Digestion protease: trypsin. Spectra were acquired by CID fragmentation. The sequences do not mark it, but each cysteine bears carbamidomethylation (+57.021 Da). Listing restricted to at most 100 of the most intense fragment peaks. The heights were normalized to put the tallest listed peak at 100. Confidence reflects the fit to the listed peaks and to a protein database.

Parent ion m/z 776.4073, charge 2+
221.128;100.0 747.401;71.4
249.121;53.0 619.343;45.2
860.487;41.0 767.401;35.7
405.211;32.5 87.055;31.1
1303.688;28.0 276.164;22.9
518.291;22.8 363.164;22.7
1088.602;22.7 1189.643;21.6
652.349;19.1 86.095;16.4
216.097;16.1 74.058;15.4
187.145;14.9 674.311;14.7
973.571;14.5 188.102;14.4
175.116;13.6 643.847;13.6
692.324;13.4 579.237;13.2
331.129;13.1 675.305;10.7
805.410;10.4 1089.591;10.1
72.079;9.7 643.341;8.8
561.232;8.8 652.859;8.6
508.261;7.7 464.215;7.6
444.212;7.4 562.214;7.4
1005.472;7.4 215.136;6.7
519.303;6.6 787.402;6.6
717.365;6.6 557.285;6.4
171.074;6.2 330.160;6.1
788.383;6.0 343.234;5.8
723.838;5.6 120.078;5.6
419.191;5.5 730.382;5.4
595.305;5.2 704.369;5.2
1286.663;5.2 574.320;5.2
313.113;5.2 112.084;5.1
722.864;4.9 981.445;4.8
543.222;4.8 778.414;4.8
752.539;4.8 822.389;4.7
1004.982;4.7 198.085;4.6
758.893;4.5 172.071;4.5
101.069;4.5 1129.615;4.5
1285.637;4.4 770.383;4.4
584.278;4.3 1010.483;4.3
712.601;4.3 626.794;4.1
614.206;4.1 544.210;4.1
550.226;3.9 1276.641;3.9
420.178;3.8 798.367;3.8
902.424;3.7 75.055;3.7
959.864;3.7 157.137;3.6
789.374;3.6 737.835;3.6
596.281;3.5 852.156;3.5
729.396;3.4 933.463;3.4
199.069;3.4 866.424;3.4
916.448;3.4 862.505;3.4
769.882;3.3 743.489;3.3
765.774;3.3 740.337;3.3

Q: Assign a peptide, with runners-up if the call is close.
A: TFNTDLLQTLETR
Posterior probability: 0.99
Other possibilities: n/a

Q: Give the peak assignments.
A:
mz,ion
86.095,Imm-L/I
87.055,Imm-N
120.078,Imm-F
175.116,y1
188.102,internal-NT-CO
216.097,internal-NT
221.128,a2
249.121,b2
276.164,y2
363.164,b3
405.211,y3
444.212,internal-NTDL
464.215,b4
518.291,y4
561.232,b5-H2O
562.214,b5-NH3
579.237,b5
619.343,y5
643.341,y11-H2O^2+
643.847,y11-H2O^2+ 13C
652.349,y11^2+
674.311,b6-H2O
675.305,b6-NH3
692.324,b6
717.365,y12-NH3^2+
729.396,y6-H2O
730.382,y6-NH3
747.401,y6
767.401,parent-H2O^2+
787.402,b7-H2O
788.383,b7-NH3
805.410,b7
860.487,y7
916.448,b8-NH3
933.463,b8
973.571,y8
1088.602,y9
1189.643,y10
1276.641,b11
1286.663,y11-NH3
1303.688,y11

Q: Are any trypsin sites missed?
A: No.